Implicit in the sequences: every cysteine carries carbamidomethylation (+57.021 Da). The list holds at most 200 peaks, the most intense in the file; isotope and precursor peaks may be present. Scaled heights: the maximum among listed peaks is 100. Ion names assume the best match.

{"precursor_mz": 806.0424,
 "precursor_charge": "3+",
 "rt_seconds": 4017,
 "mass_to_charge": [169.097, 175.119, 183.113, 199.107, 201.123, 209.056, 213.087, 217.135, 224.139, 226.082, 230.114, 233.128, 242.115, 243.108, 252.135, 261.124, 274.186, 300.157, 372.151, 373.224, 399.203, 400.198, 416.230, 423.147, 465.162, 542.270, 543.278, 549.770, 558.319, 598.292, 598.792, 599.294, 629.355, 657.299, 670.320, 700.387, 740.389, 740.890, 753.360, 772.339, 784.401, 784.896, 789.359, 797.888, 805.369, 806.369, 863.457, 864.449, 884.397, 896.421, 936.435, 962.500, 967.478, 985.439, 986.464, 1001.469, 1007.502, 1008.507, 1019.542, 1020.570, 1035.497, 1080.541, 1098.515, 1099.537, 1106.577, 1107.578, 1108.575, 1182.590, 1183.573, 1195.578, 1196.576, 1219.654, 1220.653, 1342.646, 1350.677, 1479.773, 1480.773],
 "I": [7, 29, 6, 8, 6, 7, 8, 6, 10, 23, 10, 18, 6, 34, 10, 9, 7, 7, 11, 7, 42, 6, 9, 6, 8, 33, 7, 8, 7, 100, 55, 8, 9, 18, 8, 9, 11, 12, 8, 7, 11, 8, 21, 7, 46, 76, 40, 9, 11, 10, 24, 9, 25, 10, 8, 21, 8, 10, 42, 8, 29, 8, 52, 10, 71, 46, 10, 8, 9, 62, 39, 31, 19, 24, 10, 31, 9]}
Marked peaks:
175.119	y1
226.082	b2-NH3
243.108	b2
274.186	y2
372.151	b3
465.162	internal YGED
558.319	y4
629.355	y5
700.387	y6
740.389	y13(2+)
740.890	y13(2+) isotope
797.888	y14(2+)
863.457	y7
1019.542	y9
1106.577	y10
1107.578	y10 isotope
1108.575	y10 2nd isotope
1219.654	y11
1220.653	y11 isotope
1479.773	y13
1480.773	y13 isotope
Proposed sequence: NQETYGEDPYLSGVYAAHFVR
Conf.: confident
Runners-up: -
Elemental formula: C109H154N28O35
Theoretical neutral mass: 2415.1131 Da
Bond coverage: 13 of 20
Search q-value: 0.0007
Species: Dreissena polymorpha

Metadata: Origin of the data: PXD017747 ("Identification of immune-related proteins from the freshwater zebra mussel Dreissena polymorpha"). Sample species: Dreissena polymorpha. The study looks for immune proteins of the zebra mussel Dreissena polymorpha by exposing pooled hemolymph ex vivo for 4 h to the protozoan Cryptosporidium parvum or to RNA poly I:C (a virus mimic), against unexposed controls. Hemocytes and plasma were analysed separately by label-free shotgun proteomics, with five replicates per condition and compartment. Peptides were produced with trypsin as the protease. Spectrometer: Q Exactive HF.